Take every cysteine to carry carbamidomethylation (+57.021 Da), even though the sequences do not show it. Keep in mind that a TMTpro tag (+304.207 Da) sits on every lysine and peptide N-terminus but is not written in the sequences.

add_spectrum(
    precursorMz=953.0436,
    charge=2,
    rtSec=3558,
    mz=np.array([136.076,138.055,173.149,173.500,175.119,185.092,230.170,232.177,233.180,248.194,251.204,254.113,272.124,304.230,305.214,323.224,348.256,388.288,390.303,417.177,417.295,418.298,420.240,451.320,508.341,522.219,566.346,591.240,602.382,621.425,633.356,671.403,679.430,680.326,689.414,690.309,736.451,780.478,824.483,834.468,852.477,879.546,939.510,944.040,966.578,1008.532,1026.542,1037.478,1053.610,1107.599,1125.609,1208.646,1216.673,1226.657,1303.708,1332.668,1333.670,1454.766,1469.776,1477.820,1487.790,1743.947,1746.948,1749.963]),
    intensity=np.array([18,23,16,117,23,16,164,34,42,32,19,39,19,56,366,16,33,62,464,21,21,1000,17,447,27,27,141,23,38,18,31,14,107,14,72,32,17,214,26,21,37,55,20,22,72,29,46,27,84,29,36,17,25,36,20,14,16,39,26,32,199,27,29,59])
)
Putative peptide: LPSSYSSVTLDK
Match probability: 99%
Modified residues: only the fixed ones
Molecular formula: C73[13C]14H143N15[15N]4O27
Bond coverage: 10 of 11
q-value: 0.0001
Order not fixed by the main ion series: P2-S3
Assignments: 451.320 is y1, 566.346 is y2, 679.430 is y3, 780.478 is y4, 879.546 is y5, 966.578 is y6, 1053.610 is y7, 1216.673 is y8, 1303.708 is y9, 1487.790 is y11, 418.298 is b1, 602.382 is b3, 689.414 is b4, 852.477 is b5, 939.510 is b6, 1026.542 is b7, 1125.609 is b8, 1226.657 is b9, 1454.766 is b11, 1469.776 is y11-H2O, 671.403 is b4-H2O, 834.468 is b5-H2O, 1008.532 is b7-H2O, 1107.599 is b8-H2O, 1208.646 is b9-H2O, 390.303 is a1, 824.483 is a5, 944.040 is precursor-H2O^2+, 185.092 is internal PS, 254.113 is internal PSS-H2O, 272.124 is internal PSS, 522.219 is internal PSSYS, 136.076 is Y immonium, 305.214 is tag ion

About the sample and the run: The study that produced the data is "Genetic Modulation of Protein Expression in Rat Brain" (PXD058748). The sample material stems from Rattus norvegicus. Sample details: material: whole brain. Peptides were generated by digestion with trypsin. Instrument and fragmentation method: Orbitrap Fusion, HCD.